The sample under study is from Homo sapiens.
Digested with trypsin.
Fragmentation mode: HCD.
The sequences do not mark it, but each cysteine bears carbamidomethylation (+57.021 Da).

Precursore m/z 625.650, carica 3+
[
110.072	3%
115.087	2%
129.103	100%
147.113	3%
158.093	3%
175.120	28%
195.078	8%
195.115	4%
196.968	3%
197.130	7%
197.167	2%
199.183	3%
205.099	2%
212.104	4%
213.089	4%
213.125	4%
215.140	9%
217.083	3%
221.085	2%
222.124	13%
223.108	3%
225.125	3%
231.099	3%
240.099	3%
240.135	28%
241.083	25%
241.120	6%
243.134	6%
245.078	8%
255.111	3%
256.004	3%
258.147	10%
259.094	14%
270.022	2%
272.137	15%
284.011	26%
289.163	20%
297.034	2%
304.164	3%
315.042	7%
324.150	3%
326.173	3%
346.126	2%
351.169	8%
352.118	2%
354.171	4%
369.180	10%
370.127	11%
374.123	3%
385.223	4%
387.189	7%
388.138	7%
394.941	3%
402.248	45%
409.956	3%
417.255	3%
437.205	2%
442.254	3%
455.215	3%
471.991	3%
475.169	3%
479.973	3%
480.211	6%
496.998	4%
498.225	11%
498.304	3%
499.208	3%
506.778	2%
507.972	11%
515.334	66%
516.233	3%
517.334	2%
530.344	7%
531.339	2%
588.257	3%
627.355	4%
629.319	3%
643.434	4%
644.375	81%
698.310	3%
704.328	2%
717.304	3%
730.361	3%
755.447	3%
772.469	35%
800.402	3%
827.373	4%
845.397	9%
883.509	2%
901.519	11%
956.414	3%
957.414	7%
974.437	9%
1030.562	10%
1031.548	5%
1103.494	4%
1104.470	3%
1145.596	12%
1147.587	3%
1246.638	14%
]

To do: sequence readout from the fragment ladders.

The 3+ precursor at m/z 625.650 corresponds to a neutral mass of 1873.928 Da.

From a start of water plus a proton (19.018), the y ions read from the C-terminal end:
y1 175.120: +156.102 = R
y2 289.163: +114.043 = N
y3 402.248: +113.085 = L/I
y4 515.334: +113.086 = L/I
y5 644.375: +129.041 = E
y6 772.469: +128.094 = K
y7 901.519: +129.050 = E
y8 1030.562: +129.043 = E
y9 1145.596: +115.034 = D
y10 1246.638: +101.042 = T
Step from the last y ion to MH+: 628.30 = residues left unassigned

b ladder, starting at 1.007 for a proton, read from the N-terminus:
b2 258.147: +257.140 = tentatively E + K, or R + T, order unknown
b3 387.189: +129.042 = E
b4 516.233: +129.044 = E
b5 629.319: +113.086 = L/I
b6 730.361: +101.042 = T
b7 845.397: +115.036 = D
b8 974.437: +129.040 = E
b9 1103.494: +129.057 = E

These singly charged ions give only part of the sequence: [257.140 Da]EELTDEEKELLNR. Any L could be I.

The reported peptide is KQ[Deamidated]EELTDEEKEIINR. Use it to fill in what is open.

The gap of 257.140 is KQ[Deamidated], calculated 257.138.
Its calculated mass is 1873.927 Da, and the precursor gives 1873.928.

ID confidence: 0.99
Peak labels:
y1-NH3 158.093
y1 175.120
int. LT-H2O 197.130
int. LT 215.140
int. TD 217.083
int. EL-H2O 225.125
int. Q[Deamidated]E-CO 231.099
b2-H2O 240.135
int. Q[Deamidated]E-H2O 241.083
b2-NH3 241.120
int. EL 243.134
int. DE 245.078
b2 258.147
int. Q[Deamidated]E 259.094
y2-NH3 272.137
y2 289.163
int. TDE 346.126
b3-H2O 369.180
int. Q[Deamidated]EE-H2O 370.127
int. DEE 374.123
y3-NH3 385.223
b3 387.189
int. Q[Deamidated]EE 388.138
y3 402.248
y7-H2O²⁺ 442.254
int. TDEE 475.169
b4-H2O 498.225
y4-NH3 498.304
b4-NH3 499.208
y8-H2O²⁺ 506.778
y4 515.334
b4 516.233
y5-NH3 627.355
b5 629.319
y5 644.375
b6 730.361
y6-NH3 755.447
y6 772.469
y13-H2O²⁺ 800.402
b7-H2O 827.373
b7 845.397
y7-H2O 883.509
y7 901.519
b8-H2O 956.414
b8-NH3 957.414
b8 974.437
y8 1030.562
b9 1103.494
y9 1145.596
y10 1246.638